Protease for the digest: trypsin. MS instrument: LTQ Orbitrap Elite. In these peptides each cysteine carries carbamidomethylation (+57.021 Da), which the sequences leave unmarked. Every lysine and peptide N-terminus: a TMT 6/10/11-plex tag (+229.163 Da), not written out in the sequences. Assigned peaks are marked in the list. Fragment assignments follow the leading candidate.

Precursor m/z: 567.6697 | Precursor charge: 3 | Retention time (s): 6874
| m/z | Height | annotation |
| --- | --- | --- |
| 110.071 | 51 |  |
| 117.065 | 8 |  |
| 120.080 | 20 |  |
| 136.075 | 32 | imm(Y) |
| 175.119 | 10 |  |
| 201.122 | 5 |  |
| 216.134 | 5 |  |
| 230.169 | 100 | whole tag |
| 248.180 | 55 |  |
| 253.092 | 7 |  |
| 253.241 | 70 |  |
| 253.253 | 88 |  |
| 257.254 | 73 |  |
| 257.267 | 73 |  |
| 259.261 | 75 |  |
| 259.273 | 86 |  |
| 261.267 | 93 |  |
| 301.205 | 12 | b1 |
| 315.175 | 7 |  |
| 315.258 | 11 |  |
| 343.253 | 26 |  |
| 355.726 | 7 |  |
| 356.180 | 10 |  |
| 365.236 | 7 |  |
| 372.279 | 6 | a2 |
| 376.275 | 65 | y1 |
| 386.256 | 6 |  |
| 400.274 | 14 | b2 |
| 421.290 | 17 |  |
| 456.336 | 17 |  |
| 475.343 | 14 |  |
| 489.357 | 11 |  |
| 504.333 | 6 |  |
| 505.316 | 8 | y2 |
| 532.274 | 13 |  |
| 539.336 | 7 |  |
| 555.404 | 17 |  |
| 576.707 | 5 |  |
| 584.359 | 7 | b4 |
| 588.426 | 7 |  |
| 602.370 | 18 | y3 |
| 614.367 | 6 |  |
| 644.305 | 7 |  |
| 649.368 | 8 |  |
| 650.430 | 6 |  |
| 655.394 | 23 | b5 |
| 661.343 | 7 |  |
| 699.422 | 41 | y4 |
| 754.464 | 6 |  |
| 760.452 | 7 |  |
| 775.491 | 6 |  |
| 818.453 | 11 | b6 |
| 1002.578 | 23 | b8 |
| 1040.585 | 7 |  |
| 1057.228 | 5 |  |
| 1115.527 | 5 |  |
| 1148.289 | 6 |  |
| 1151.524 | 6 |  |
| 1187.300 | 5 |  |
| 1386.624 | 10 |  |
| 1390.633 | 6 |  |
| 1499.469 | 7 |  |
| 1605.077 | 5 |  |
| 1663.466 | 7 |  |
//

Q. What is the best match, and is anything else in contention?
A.
1) AVPSAYIAPPEK: 99%

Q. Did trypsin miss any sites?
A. Zero missed sites.